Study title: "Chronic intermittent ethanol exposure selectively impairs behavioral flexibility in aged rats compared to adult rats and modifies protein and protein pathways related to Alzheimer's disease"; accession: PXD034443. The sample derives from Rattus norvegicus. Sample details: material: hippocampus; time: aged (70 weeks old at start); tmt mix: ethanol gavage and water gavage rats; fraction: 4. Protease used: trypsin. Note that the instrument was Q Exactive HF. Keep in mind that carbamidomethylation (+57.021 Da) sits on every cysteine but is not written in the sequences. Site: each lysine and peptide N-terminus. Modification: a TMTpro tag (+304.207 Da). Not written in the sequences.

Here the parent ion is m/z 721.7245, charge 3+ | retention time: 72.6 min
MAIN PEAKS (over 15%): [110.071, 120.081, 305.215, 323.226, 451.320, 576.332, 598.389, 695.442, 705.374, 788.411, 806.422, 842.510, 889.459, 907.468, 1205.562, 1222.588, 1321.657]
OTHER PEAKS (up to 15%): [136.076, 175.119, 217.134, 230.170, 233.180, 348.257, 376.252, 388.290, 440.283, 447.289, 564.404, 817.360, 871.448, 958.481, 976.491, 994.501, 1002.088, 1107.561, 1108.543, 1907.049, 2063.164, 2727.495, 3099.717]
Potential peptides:
  AAEETTSNNVFPFK (0.99)
Elemental formula: C85[13C]14H153N19[15N]4O30; Mass error: +0.6 ppm; Backbone bonds with an ion: 13 of 13; From protein: SH3 domain-binding protein 2 (Sh3bp2, A0A8I6A9V6); Protein positions: 140-153; Organism: Rattus norvegicus
Identified fragments:
ion	m/z
y3	695.442
y1	451.320
y4	842.510
b9	1222.588
b4	705.374
imm(F)	120.081
b5	806.422
b6-H2O	889.459
y2	598.389
b5-H2O	788.411
b6	907.468
b10	1321.657
b3	576.332
intact tag	305.215
b9-NH3	1205.562
b7-H2O	976.491
b1	376.252
a1	348.257
b7	994.501
b2	447.289
b8	1108.543